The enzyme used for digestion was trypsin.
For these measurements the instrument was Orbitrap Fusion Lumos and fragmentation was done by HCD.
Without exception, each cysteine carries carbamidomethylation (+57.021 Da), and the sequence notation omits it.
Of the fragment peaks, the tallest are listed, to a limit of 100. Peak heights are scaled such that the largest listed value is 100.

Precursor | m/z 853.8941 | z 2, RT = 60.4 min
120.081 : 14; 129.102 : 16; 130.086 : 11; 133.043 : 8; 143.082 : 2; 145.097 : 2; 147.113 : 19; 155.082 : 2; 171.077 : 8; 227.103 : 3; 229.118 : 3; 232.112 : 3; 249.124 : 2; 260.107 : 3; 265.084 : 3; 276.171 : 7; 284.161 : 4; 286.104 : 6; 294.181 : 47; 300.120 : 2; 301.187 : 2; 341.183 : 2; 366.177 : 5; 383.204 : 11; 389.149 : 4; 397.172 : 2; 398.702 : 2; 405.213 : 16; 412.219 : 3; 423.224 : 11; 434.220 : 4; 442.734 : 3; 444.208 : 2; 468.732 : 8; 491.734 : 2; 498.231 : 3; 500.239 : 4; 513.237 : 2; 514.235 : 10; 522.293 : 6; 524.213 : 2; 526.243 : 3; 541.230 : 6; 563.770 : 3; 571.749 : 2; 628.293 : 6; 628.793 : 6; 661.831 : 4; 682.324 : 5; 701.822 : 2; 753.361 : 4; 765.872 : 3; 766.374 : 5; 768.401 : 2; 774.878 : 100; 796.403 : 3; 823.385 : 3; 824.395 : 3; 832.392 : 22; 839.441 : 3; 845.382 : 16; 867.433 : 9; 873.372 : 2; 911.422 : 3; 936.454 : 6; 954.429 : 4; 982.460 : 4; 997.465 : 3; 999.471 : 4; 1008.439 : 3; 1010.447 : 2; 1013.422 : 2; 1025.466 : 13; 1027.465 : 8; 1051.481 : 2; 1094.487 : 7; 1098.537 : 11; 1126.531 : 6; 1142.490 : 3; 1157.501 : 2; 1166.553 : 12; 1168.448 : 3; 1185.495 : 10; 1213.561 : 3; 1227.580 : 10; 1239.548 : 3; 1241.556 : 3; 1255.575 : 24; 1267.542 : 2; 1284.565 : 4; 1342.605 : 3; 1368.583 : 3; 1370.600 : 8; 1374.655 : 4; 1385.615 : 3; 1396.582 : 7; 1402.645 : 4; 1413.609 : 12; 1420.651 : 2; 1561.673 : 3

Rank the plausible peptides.
#1 [+43.0058]-DPERPGTSAACVEFK: very likely, 90%

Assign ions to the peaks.
120.08 (Imm-F), 129.10 (y_1-H2O), 130.09 (y_1-NH3), 133.04 (Imm-C(cam)), 143.08 (internal AA), 147.11 (y_1), 155.08 (internal PG), 227.10 (internal PE), 229.12 (internal VE), 232.11 (internal CV-CO), 260.11 (internal CV), 276.17 (y_2-H2O), 294.18 (y_2), 383.20 (internal PER), 389.15 (internal CVE), 405.21 (y_3-H2O), 423.22 (y_3), 498.23 (y_9-NH3²⁺), 513.24 (b_10²⁺), 522.29 (y_4), 524.21 (b_4-NH3), 526.24 (y_10-H2O²⁺), 661.83 (y_12²⁺), 682.32 (y_5), 753.36 (y_6), 765.87 (y_14-H2O²⁺), 766.37 (y_14-H2O²⁺ M+1), 774.88 (y_14²⁺), 824.40 (y_7), 845.38 (precursor-NH3²⁺), 911.42 (y_8), 954.43 (b_9), 997.47 (a_10), 1008.44 (b_10-NH3), 1025.47 (b_10), 1051.48 (y_10-H2O), 1157.50 (a_11), 1166.55 (y_11), 1185.50 (b_11), 1267.54 (b_12-NH3), 1284.57 (b_12), 1385.62 (a_13), 1396.58 (b_13-NH3), 1413.61 (b_13)

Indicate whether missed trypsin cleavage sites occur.
None were missed.

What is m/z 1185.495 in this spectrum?
The peak at m/z 1185.495 belongs to b_11, i.e. the first 11 residues (DPERPGTSAAC), charge 1+.